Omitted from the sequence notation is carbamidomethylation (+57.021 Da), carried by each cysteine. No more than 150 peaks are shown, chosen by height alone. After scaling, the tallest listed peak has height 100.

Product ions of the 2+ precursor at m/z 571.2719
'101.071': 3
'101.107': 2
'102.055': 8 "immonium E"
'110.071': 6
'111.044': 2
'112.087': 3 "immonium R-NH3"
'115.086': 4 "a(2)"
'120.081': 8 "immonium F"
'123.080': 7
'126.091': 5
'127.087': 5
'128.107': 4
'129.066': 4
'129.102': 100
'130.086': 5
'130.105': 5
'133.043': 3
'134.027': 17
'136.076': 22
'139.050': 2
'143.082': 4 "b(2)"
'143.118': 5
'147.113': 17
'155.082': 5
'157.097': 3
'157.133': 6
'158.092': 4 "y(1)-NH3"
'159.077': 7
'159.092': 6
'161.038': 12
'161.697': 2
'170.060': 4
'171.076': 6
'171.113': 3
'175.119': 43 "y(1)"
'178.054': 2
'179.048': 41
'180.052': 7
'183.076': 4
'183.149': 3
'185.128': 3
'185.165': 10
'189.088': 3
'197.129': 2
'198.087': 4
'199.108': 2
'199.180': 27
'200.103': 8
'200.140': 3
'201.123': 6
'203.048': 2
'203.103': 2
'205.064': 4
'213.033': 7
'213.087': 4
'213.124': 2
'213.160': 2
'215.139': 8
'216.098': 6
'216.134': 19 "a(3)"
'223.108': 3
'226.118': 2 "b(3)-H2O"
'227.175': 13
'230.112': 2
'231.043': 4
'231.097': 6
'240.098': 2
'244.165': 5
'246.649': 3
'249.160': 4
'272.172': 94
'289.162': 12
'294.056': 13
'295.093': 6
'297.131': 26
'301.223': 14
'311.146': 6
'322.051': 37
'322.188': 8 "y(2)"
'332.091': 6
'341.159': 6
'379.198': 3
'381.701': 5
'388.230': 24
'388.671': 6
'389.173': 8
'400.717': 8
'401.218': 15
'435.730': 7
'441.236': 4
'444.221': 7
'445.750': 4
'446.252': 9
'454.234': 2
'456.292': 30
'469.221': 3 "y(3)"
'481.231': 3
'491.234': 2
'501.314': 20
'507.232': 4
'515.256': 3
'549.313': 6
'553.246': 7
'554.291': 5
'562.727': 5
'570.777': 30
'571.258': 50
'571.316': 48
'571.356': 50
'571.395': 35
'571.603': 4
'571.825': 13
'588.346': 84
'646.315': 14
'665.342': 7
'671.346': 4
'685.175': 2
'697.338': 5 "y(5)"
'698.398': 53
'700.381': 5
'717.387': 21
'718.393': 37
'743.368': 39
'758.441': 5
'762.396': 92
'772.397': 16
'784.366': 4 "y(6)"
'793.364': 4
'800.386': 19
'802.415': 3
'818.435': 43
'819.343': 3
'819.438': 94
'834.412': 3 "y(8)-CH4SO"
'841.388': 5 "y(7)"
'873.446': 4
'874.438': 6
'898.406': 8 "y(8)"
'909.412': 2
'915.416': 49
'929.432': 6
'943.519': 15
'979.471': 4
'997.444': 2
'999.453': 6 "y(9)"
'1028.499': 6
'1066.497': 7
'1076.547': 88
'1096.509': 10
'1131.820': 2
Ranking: {"AATGGSEVM[Oxidation]FR": "90%"}
Formula: C47H76N14O17S | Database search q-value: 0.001 | Source protein: Uncharacterized protein LOC104242255 (LOC104242255, A0A1U7Y101) | Location: 184-194 | Neutral mass: 1140.529 Da | Order taken from the database: E7-V8

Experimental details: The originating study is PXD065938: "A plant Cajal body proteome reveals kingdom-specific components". Sample origin: Nicotiana benthamiana. Sample details: material: leaf nuclear fractions and isolated Cajal bodies; extract: fluorescence-activated sorted nuclei and particles, crosslink reversed; method: label-free, Orbitrap Exploris 480, top20 HCD; pooled peak list. For digestion, trypsin was used. Where isotope peaks gave a fragment's charge, it was converted to its singly charged m/z.